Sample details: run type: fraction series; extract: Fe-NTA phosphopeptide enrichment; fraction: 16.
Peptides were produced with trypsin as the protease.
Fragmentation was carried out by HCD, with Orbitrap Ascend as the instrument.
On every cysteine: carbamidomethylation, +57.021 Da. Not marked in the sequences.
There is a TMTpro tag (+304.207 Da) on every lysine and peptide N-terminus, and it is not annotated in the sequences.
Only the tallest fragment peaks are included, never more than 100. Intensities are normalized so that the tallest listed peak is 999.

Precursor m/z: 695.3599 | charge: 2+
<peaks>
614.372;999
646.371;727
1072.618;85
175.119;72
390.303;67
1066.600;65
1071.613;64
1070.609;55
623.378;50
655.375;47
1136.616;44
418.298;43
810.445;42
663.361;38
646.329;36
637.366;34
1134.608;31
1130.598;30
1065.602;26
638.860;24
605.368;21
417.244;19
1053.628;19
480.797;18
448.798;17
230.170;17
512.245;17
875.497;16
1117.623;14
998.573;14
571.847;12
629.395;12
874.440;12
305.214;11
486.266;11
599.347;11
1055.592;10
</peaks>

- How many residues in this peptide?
  Residues: 8.

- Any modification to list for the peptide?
  Reportable modification: yes; oxidation on M2 and phosphorylation on S5.

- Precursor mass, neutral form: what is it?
  (m/z − 1.00728) × 2 = 1388.705 Da.

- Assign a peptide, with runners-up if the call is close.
    IM[Oxidation]QLS[Phospho]LER | 99%

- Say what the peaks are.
  175.119 (y1), 305.214 (intact tag), 390.303 (a1), 417.244 (y3), 418.298 (b1), 486.266 (y4-H3PO4), 599.347 (y5-H3PO4), 629.395 (b3-CH4SO), 646.371 (parent-H3PO4++), 663.361 (parent-CH4SO++), 874.440 (y7-H3PO4), 875.497 (b5-H3PO4), 1117.623 (b7-H3PO4)

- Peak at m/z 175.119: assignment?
  The annotation at m/z 175.119 is y1, which stands for the last residue (R), charge 1+.

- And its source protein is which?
  Angiomotin-like protein 1 (AMOTL1, Q8IY63), residues 265 to 272.

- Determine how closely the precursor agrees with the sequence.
  The computed m/z is 695.3602; the error is therefore -0.5 ppm.